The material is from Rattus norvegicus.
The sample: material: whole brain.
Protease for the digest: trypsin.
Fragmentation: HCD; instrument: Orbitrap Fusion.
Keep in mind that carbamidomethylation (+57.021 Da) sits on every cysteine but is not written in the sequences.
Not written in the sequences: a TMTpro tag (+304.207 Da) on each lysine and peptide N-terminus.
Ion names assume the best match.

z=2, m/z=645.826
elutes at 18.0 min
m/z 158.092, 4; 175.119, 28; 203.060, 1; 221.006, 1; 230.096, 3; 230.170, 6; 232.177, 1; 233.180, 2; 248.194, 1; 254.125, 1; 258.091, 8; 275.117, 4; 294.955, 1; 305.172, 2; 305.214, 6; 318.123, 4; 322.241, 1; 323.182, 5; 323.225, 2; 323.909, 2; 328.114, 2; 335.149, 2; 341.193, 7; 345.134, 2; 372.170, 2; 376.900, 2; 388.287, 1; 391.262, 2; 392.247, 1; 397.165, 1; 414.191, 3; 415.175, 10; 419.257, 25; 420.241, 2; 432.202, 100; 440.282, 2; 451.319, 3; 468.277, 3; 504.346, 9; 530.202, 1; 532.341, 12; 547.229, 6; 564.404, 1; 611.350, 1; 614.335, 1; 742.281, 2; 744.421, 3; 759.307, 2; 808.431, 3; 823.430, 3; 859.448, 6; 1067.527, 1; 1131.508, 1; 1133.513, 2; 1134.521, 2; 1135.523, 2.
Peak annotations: 175.119 (y1 +R); 335.149 (y2 +C); 432.202 (y3 +P); 547.229 (y4 +D); 759.307 (y6 +PD); 419.257 (b1 +N); 532.341 (b2 +I); 744.421 (b4 +PD); 859.448 (b5 +D); 158.092 (y1-NH3); 318.123 (y2-NH3); 414.191 (y3-H2O); 415.175 (y3-NH3); 530.202 (y4-NH3); 742.281 (y6-NH3); 391.262 (a1); 504.346 (a2); 230.096 (PC-CO internal); 258.091 (PC internal); 328.114 (PDD internal); 305.214 (tag ion)
Leading candidate: NIPDDPCR (99%)
Mods: only the fixed ones | Elemental formula: C47[13C]7H88N14[15N]2O18S | Share of listed intensity explained: 76% | Bonds covered: 6 of 7 | Order not fixed by the main ion series: P3-D4